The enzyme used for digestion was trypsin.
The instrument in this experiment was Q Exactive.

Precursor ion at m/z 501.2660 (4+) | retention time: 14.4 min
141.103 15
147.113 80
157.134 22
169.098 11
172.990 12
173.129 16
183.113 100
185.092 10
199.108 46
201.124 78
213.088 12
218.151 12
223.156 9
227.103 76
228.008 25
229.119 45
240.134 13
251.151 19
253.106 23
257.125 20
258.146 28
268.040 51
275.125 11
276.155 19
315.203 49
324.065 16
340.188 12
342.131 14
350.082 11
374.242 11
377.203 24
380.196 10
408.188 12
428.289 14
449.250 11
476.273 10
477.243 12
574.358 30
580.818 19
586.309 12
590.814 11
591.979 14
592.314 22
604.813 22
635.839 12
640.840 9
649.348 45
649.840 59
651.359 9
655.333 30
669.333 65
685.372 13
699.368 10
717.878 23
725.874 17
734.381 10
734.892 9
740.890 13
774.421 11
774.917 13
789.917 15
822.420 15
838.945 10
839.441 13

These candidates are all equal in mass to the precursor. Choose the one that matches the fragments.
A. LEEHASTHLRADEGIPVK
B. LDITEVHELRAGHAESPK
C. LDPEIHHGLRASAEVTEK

Answer: C

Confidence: 99%
Peak labels: y1 (147.113); a2 (201.124); b2 (229.119); y2-H2O (258.146); y2 (276.155); PEI internal (340.188); DPE internal (342.131); y3 (377.203); EIH internal (380.196); y4 (476.273); PEIH internal (477.243); y11++ (580.818); y16+++ (591.979); y16+++ M+1 (592.314); y12-NH3++ (640.840); y12++ (649.348); b12-NH3++ (655.333); b13++ (699.368); y13++ (717.878); y14++ (774.421); y14++ M+1 (774.917); y15++ (838.945); y15++ M+1 (839.441)